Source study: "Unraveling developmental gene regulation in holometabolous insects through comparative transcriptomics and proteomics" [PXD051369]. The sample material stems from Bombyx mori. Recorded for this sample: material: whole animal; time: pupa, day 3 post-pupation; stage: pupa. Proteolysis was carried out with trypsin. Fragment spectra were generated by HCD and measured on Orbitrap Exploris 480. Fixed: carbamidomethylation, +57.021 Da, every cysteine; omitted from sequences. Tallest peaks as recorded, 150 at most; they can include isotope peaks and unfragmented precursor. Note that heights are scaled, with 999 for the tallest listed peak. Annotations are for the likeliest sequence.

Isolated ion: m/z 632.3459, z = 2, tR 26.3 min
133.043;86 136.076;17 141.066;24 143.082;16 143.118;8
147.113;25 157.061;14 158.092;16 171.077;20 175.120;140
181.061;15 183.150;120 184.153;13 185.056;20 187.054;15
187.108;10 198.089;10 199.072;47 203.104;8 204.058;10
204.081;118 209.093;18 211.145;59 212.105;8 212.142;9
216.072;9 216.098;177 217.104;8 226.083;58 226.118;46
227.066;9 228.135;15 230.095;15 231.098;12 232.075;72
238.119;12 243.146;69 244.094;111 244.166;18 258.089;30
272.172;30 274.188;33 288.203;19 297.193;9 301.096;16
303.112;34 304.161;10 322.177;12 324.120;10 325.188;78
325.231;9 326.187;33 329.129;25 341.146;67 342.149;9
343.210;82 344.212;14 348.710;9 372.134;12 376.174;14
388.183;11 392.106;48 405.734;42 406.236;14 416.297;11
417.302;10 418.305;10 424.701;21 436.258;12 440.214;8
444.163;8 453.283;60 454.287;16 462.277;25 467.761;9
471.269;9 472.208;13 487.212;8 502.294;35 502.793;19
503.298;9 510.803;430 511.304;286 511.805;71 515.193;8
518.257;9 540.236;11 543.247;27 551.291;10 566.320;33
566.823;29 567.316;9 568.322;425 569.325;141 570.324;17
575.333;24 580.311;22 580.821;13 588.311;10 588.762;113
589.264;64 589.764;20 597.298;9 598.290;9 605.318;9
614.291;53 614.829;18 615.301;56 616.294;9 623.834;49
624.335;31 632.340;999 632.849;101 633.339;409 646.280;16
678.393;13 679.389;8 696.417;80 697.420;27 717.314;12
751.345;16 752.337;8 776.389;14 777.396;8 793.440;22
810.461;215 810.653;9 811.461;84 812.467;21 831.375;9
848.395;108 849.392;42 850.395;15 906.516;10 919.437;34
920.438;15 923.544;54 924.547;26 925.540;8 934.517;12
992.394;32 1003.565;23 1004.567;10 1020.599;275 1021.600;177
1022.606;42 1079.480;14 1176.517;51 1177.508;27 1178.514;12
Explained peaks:
* 158.092 = y1-NH3
* 175.120 = y1
* 183.150 = PI-CO internal
* 184.153 = PI-CO internal iso1
* 211.145 = PI internal
* 216.098 = a2
* 217.104 = a2 iso1
* 226.083 = b2-H2O
* 226.118 = PQ internal
* 227.066 = b2-NH3
* 228.135 = IN internal
* 243.146 = NK internal
* 244.094 = b2
* 324.120 = b3-NH3
* 325.188 = PIN internal
* 326.187 = y3-NH3
* 341.146 = b3
* 342.149 = b3 iso1
* 343.210 = y3
* 344.212 = y3 iso1
* 348.710 = y6 2+
* 405.734 = y7 2+
* 406.236 = y7 2+ iso1
* 453.283 = PINK internal
* 454.287 = PINK internal iso1
* 462.277 = y8 2+
* 471.269 = y4
* 502.294 = y9-NH3 2+
* 502.793 = y9-NH3 2+ iso1
* 503.298 = y9-NH3 2+ iso2
* 510.803 = y9 2+
* 511.304 = y9 2+ iso1
* 511.805 = y9 2+ iso2
* 551.291 = y5-NH3
* 566.320 = y10-H2O 2+
* 566.823 = y10-H2O 2+ iso1
* 568.322 = y5
* 569.325 = y5 iso1
* 570.324 = y5 iso2
* 623.834 = precursor-NH3 2+
* 624.335 = precursor-NH3 2+ iso1
* 678.393 = PINKPQ internal
* 696.417 = y6
* 697.420 = y6 iso1
* 776.389 = b7-NH3
* 777.396 = b7-NH3 iso1
* 793.440 = y7-NH3
* 810.461 = y7
* 811.461 = y7 iso1
* 812.467 = y7 iso2
* 906.516 = y8-NH3
* 923.544 = y8
* 924.547 = y8 iso1
* 1003.565 = y9-NH3
* 1004.567 = y9-NH3 iso1
* 1020.599 = y9
* 1021.600 = y9 iso1
* 1022.606 = y9 iso2
Peptide call: NEPINKPQPAR - almost certain, 99%
Elemental formula: C54H90N18O17
Precursor mass error: +3.3 ppm
Cleavages seen: 8 of 10
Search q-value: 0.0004
Protein's organism: Bombyx mori
Residues whose order the peaks leave open: N1-E2, P9-A10
Probable second peptide in the scan: CACAAADPCAPHAAHCR/3 at m/z 632.59, with b2 232.075, b3 392.106, y3 472.208, y4 543.247, y6 751.345, y7 848.395, y8 919.437, y10 1176.517